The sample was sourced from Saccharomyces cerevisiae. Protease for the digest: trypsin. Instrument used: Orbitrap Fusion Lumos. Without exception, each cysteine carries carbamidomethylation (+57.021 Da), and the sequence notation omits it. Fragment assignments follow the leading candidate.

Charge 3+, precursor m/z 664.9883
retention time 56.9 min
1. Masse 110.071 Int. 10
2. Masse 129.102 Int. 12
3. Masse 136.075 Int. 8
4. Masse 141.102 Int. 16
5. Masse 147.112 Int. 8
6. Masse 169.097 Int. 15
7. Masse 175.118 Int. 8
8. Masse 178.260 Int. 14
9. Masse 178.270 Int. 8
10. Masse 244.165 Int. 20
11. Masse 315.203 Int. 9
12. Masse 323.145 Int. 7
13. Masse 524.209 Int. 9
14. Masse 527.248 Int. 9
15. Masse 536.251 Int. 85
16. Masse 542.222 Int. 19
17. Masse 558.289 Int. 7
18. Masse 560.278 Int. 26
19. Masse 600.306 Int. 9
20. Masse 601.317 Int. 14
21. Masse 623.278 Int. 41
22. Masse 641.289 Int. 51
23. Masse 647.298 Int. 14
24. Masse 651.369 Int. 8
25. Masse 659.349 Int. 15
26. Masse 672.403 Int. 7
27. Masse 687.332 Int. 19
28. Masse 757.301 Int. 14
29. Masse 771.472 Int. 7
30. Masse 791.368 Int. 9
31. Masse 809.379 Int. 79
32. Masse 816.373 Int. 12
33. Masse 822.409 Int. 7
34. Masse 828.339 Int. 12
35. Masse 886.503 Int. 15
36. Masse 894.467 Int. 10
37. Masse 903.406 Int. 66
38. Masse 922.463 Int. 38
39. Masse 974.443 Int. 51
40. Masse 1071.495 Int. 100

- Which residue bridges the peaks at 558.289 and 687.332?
  The spacing comes out at 129.043. That corresponds to glutamate (E), residue mass 129.043.

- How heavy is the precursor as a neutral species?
  The expression (m/z − 1.00728) × 3 evaluates to 1991.943 Da.

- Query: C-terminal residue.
  It is lysine (K).

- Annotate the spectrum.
  * 147.112 = y1
* 244.165 = y2
* 315.203 = y3
* 558.289 = y5
* 687.332 = y6
* 816.373 = y7
* 903.406 = y8
* 974.443 = y9
* 1071.495 = y10
* 536.251 = y10++
* 542.222 = b5
* 641.289 = b6
* 809.379 = b8
* 922.463 = b9
* 129.102 = y1-H2O
* 527.248 = y10-H2O++
* 524.209 = b5-H2O
* 623.278 = b6-H2O
* 791.368 = b8-H2O
* 894.467 = a9
* 141.102 = int(PA-CO)
* 169.097 = int(PA)
* 110.071 = H immonium

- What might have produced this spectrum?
  TESHSVPAIPASEEQDAPK
Conf.: 0.99
Other contenders: none